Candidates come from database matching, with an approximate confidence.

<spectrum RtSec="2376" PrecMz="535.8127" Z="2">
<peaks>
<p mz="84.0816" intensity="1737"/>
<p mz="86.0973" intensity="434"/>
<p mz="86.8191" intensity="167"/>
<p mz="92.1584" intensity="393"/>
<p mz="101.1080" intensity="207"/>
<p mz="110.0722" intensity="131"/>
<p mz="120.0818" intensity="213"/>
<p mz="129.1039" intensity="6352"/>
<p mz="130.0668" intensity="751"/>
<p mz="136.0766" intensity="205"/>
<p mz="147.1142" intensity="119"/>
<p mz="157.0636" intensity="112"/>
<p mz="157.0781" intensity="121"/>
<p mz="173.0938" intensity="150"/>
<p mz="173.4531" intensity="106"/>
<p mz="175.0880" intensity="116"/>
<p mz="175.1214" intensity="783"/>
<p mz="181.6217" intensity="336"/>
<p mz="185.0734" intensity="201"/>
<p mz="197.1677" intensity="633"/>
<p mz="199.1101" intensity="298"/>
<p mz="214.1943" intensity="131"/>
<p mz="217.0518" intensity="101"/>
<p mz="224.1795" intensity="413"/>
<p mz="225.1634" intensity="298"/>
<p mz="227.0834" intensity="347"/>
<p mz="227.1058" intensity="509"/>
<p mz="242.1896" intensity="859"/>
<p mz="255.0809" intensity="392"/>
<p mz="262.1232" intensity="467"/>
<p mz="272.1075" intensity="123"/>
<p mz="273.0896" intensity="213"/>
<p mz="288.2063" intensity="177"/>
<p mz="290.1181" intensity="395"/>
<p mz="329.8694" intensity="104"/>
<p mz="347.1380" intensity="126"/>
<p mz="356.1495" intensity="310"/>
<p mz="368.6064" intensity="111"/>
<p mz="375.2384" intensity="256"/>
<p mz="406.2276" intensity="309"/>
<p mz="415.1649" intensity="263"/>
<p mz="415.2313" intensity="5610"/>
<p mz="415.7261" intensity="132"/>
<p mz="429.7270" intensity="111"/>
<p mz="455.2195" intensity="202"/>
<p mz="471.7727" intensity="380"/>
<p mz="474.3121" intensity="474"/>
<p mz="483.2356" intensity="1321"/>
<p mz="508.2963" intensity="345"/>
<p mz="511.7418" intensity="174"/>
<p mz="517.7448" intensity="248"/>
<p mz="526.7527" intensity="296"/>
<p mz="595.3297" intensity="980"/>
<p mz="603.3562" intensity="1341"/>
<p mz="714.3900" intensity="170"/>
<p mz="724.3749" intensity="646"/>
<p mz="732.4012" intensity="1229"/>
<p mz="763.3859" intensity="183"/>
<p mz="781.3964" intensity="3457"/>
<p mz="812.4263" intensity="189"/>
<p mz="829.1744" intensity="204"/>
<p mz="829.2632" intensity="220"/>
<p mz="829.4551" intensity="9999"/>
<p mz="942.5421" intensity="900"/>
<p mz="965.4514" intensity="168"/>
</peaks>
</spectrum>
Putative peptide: KLPEEVSLR, 0.99
PTMs: none
Share of listed intensity explained: 56%
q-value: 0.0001
Order not fixed by the main ion series: none
Assigned peaks:
84.0816 → Imm-K-NH3
86.0973 → Imm-L/I
101.1080 → a1
175.1214 → y1
199.1101 → int PE-CO
214.1943 → a2
224.1795 → b2-H2O
225.1634 → b2-NH3
227.1058 → int PE
242.1896 → b2
288.2063 → y2
356.1495 → int PEE
375.2384 → y3
406.2276 → y7-H2O++
415.2313 → y7++
455.2195 → int PEEV
471.7727 → y8++
474.3121 → y4
603.3562 → y5
714.3900 → y6-H2O
732.4012 → y6
812.4263 → y7-NH3
829.4551 → y7
942.5421 → y8

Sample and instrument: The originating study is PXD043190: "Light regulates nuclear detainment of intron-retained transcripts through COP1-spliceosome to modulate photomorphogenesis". The sample is from Arabidopsis thaliana. Protein cleavage by trypsin. Fragmentation was carried out by HCD, with Orbitrap Fusion as the instrument.